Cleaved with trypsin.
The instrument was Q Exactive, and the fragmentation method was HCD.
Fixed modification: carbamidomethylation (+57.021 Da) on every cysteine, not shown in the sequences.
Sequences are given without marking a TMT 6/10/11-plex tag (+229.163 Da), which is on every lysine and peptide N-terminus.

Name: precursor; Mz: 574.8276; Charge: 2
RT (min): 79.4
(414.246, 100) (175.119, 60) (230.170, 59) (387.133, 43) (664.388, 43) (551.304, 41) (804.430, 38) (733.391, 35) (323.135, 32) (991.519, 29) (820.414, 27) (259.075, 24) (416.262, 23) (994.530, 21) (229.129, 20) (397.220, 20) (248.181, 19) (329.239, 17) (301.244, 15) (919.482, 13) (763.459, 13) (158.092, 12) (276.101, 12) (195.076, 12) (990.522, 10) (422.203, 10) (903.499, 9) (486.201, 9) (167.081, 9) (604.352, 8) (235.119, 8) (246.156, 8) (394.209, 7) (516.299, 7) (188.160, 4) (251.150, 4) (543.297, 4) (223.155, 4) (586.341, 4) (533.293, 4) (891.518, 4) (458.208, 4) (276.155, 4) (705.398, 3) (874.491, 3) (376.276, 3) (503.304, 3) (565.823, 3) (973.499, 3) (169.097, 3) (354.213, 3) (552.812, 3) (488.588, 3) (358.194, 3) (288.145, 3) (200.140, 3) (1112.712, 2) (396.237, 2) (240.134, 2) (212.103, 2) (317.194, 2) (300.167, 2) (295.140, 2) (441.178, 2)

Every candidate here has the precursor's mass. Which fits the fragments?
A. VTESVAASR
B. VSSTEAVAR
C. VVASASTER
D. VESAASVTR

B; VSSTEAVAR. Looking at matched b and y ions, we get 3 for A, 10 for B, 3 for C and 4 for D.

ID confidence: near certain, 99%
Fragment ions:
| m/z | ion |
|---|---|
| 158.09 | y1-NH3 |
| 175.12 | y1 |
| 229.13 | y2-NH3 |
| 230.17 | cleaved tag |
| 246.16 | y2 |
| 301.24 | a1 |
| 329.24 | b1 |
| 358.19 | y7-H2O 2+ |
| 416.26 | y4 |
| 503.30 | b3 |
| 565.82 | parent-H2O 2+ |
| 586.34 | b4-H2O |
| 604.35 | b4 |
| 705.40 | a5 |
| 733.39 | b5 |
| 804.43 | b6 |
| 820.41 | y8 |
| 903.50 | b7 |